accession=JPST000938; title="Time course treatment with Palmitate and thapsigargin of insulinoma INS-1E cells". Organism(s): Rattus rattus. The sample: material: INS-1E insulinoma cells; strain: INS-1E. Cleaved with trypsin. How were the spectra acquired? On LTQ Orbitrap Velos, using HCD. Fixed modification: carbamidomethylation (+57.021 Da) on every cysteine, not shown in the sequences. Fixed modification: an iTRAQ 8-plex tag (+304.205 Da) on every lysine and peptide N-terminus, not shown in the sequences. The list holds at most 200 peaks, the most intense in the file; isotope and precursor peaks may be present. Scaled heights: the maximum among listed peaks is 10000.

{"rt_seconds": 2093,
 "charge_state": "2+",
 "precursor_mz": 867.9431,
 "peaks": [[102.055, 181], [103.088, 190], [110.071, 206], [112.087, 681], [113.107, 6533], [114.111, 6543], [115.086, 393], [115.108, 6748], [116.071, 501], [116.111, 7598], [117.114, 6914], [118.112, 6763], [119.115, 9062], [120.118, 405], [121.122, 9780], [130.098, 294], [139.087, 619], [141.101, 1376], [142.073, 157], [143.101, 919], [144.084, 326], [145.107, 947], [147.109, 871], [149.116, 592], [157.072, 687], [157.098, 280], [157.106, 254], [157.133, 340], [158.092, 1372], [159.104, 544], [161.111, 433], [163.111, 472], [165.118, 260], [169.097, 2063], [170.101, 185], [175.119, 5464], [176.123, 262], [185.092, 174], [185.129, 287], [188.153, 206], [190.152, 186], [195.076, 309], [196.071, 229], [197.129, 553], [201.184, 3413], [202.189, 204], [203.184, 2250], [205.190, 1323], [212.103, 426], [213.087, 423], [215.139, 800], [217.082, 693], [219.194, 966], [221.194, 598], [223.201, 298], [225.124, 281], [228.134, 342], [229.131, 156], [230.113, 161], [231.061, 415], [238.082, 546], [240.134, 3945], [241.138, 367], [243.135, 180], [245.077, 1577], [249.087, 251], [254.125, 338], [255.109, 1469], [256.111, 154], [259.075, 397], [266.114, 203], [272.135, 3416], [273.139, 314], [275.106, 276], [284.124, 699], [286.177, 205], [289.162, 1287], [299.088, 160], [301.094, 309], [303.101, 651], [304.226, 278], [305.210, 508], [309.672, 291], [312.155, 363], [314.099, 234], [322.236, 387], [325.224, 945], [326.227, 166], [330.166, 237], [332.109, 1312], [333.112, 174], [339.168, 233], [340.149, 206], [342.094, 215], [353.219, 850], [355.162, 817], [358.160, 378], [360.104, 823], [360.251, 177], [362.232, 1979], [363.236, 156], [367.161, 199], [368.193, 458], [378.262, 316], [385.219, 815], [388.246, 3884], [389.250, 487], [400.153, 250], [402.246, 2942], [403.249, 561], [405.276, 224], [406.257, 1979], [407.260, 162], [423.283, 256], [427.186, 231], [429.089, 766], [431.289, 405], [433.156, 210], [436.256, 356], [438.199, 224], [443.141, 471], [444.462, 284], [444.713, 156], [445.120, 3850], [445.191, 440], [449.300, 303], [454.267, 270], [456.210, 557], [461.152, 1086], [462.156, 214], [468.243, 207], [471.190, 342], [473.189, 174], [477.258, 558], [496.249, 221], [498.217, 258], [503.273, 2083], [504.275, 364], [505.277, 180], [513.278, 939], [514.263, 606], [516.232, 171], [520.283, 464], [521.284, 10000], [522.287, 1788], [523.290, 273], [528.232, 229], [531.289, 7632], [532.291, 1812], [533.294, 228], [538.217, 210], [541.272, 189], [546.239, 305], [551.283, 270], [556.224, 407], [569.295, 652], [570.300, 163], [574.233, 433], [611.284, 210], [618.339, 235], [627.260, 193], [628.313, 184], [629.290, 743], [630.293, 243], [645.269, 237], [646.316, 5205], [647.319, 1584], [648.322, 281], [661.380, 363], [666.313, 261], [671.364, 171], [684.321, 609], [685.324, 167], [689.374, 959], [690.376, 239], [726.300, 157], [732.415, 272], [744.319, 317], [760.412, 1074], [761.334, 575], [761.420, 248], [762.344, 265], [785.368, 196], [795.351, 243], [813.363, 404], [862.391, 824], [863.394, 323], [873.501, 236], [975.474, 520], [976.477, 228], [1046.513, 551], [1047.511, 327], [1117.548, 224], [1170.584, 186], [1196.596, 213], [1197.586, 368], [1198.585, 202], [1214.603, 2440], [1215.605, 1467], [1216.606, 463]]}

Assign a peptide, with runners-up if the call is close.
TDPAALTDDEINR
Confidence in the match: 99%

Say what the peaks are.
102.055,imm. E
112.087,imm. R-NH3
113.107,reporter
114.111,reporter
115.108,reporter
116.111,reporter
117.114,reporter
118.112,reporter
119.115,reporter
120.118,reporter
121.122,reporter
141.101,PA-CO internal
157.106,y1-H2O
157.133,AL-CO internal
158.092,y1-NH3
169.097,PA internal
170.101,PA internal iso1
175.119,y1
176.123,y1 iso1
185.092,DP-CO internal
185.129,AL internal
197.129,LT-H2O internal
213.087,DP internal
215.139,LT internal
217.082,TD internal
225.124,EI-H2O internal
228.134,IN internal
231.061,DD internal
240.134,PAA internal
241.138,PAA internal iso1
243.135,EI internal
245.077,DE internal
272.135,y2-NH3
273.139,y2-NH3 iso1
284.124,DPA internal
286.177,ALT internal
289.162,y2
305.210,intact tag
312.155,LTD-H2O internal
314.099,TDD-H2O internal
330.166,LTD internal
332.109,TDD internal
333.112,TDD internal iso1
340.149,DEI-H2O internal
342.094,DDE-H2O internal
353.219,PAAL internal
355.162,DPAA internal
358.160,DEI internal
360.104,DDE internal
378.262,a1
385.219,y3-NH3
402.246,y3
403.249,y3 iso1
406.257,b1
407.260,b1 iso1
445.191,LTDD internal
454.267,PAALT internal
461.152,TDDE internal
462.156,TDDE internal iso1
473.189,DDEI internal
503.273,b2-H2O
504.275,b2-H2O iso1
505.277,b2-H2O iso2
513.278,y4-H2O
514.263,y4-NH3
521.284,b2
522.287,b2 iso1
523.290,b2 iso2
531.289,y4
532.291,y4 iso1
533.294,y4 iso2
569.295,PAALTD internal
570.300,PAALTD internal iso1
618.339,b3
629.290,y5-NH3
630.293,y5-NH3 iso1
646.316,y5
647.319,y5 iso1
648.322,y5 iso2
661.380,a4
671.364,b4-H2O
689.374,b4
690.376,b4 iso1
732.415,a5
744.319,y6-NH3
760.412,b5
761.334,y6
761.420,b5 iso1
762.344,y6 iso1
862.391,y7
863.394,y7 iso1
873.501,b6
975.474,y8
976.477,y8 iso1
1046.513,y9
1047.511,y9 iso1
1117.548,y10
1196.596,y11-H2O
1197.586,y11-NH3
1198.585,y11-NH3 iso1
1214.603,y11
1215.605,y11 iso1
1216.606,y11 iso2